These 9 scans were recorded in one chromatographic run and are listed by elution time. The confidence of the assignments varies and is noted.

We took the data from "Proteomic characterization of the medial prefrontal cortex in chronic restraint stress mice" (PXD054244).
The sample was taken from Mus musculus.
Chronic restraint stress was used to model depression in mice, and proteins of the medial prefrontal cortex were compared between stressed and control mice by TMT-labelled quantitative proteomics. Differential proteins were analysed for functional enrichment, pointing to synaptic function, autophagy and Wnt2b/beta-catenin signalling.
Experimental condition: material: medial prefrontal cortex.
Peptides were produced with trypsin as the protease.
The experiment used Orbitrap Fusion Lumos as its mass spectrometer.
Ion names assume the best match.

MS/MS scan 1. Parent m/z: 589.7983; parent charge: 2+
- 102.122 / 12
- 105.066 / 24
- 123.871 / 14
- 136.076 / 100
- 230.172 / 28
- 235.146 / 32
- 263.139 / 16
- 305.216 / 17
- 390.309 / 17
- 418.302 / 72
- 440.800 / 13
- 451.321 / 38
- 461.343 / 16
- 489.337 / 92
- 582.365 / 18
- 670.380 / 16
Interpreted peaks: no assignments
ID: no reliable match
Observed mass: 1177.582 Da

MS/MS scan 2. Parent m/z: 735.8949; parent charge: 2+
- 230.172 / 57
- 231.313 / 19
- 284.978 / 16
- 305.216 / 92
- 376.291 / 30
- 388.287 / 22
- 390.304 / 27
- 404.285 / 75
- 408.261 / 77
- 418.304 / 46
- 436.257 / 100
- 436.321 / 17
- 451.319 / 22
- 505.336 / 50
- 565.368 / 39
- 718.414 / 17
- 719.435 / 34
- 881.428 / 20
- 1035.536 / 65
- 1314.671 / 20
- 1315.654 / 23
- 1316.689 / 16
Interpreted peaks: 451.319 [y1], 565.368 [y2], 1035.536 [y6], 436.257 [b1], 408.261 [a1], 305.216 [cleaved tag]
ID: (tmtpro)-MPEEDNK(tmtpro) [0.25]
Observed mass: 1469.775 Da

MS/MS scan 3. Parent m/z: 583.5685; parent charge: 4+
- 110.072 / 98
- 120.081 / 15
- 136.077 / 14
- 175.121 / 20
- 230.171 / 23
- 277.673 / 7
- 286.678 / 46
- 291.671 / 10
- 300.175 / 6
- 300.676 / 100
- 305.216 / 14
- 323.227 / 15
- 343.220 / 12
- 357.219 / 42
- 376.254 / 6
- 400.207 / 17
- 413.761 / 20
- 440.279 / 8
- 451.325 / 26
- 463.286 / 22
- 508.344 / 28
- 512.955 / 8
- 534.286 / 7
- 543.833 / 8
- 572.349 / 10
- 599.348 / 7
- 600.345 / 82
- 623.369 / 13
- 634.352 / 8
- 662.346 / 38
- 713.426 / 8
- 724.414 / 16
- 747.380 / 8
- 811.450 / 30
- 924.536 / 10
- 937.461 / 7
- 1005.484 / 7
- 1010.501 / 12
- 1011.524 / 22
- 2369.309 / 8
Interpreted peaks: no assignments
ID: unidentified
Observed mass: 2330.245 Da
Seems to contain ions of: (tmtpro)-ASHILISTDGK(tmtpro) (3+), giving 463.286 [b2], 508.344 [y2], 600.345 [b3], 623.369 [y3], 713.426 [b4], 724.414 [y4], 811.450 [y5], 924.536 [y6]

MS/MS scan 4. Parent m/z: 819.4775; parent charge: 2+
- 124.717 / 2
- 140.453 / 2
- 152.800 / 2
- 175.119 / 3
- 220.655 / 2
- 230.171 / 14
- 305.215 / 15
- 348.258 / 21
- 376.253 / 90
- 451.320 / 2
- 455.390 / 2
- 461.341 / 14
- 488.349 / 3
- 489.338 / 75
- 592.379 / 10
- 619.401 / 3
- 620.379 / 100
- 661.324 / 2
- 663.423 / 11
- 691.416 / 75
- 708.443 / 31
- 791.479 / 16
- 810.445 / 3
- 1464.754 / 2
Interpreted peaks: no assignments
ID: unidentified
Observed mass: 1636.940 Da

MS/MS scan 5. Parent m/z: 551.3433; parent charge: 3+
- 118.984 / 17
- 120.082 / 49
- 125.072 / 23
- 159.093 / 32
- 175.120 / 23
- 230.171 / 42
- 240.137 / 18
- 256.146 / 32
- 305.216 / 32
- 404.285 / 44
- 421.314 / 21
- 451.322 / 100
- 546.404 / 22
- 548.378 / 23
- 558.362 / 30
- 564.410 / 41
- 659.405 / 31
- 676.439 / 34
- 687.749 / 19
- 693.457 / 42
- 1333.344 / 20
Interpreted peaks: no assignments
ID: no confident match
Observed mass: 1651.008 Da

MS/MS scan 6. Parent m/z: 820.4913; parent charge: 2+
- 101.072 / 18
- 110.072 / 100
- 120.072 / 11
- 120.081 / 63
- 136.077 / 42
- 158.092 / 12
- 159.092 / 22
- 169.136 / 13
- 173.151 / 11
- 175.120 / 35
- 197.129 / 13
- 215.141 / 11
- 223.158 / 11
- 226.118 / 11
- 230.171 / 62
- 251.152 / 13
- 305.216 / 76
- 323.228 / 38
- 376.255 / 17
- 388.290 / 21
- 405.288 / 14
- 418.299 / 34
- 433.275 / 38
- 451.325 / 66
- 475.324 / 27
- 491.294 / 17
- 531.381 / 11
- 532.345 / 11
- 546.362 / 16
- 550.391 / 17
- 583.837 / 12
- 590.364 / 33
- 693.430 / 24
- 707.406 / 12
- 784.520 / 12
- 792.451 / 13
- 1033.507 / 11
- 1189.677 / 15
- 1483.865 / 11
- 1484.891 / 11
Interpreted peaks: 451.325 [y1], 550.391 [y2], 433.275 [b1], 546.362 [b2], 693.430 [b3], 1189.677 [b7], 405.288 [a1], 101.072 [imm Q], 120.081 [imm F], 136.077 [imm Y], 305.216 [cleaved tag]
ID: (tmtpro)-QLFYSFVK(tmtpro) [0.65]
Observed mass: 1638.968 Da

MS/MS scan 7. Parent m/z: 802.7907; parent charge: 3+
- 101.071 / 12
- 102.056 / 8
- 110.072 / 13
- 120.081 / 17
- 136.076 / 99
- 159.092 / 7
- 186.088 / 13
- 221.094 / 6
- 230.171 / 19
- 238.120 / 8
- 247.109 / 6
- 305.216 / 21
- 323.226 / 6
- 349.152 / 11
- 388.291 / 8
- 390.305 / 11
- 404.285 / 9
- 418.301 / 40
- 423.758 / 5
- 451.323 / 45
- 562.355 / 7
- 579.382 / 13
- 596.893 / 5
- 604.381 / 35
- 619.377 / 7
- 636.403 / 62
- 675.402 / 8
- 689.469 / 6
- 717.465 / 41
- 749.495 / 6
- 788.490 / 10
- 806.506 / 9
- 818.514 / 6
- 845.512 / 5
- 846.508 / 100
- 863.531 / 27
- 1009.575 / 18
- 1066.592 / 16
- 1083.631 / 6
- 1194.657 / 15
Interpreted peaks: no assignments
ID: unassigned
Observed mass: 2405.350 Da

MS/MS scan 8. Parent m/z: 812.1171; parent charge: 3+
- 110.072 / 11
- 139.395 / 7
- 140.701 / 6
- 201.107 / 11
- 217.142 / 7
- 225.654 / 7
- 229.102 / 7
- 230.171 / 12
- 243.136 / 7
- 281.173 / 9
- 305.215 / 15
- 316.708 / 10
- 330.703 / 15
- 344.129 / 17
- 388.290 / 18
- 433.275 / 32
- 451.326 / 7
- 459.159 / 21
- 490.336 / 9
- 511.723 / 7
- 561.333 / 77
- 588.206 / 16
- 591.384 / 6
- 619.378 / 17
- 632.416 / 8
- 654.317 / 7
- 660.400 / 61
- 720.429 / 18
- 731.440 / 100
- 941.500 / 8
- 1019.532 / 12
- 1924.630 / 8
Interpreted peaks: no assignments
ID: no confident match
Observed mass: 2433.329 Da

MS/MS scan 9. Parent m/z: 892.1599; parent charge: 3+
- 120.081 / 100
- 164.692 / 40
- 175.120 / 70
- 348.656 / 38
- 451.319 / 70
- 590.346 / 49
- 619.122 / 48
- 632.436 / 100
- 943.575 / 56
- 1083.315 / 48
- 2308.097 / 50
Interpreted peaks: no assignments
ID: unidentified
Observed mass: 2673.458 Da